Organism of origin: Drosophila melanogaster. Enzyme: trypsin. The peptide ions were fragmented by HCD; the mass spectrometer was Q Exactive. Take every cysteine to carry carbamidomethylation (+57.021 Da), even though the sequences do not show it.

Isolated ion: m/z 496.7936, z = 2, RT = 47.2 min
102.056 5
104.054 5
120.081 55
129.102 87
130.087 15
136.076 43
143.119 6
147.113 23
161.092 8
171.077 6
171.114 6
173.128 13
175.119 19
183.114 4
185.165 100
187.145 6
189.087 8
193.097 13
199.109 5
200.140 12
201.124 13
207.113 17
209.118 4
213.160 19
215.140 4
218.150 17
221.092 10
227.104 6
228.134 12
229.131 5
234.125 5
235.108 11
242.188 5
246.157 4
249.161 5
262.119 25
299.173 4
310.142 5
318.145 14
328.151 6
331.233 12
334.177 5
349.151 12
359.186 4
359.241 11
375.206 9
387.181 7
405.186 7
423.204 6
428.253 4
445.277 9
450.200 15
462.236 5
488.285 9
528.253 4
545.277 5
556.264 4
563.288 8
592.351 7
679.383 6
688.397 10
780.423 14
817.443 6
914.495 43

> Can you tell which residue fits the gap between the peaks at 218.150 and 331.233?
The gap amounts to 113.083; the matching residue is leucine or isoleucine (L/I) at residue mass 113.084.

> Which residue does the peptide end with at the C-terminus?
The residue is lysine (K).

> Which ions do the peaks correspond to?
imm F = 120.081, y1-H2O = 129.102, y1-NH3 = 130.087, y1 = 147.113, a2 = 185.165, y2-H2O = 200.140, y2-NH3 = 201.124, b2 = 213.160, y2 = 218.150, int NLA = 299.173, y3 = 331.233, int SFN = 349.151, y4-NH3 = 428.253, y4 = 445.277, int TSFN = 450.200, int SFNL = 462.236, precursor-NH3++ = 488.285, y5 = 592.351, y6 = 679.383, y7 = 780.423

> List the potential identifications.
LVTSFNLAK, 0.99

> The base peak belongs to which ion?
The identity of the m/z 185.165 peak is a2: the first 2 residues (LV), charge 1+, minus CO.

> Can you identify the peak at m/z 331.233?
m/z 331.233 is due to y3, that is, the last 3 residues (LAK), charge 1+.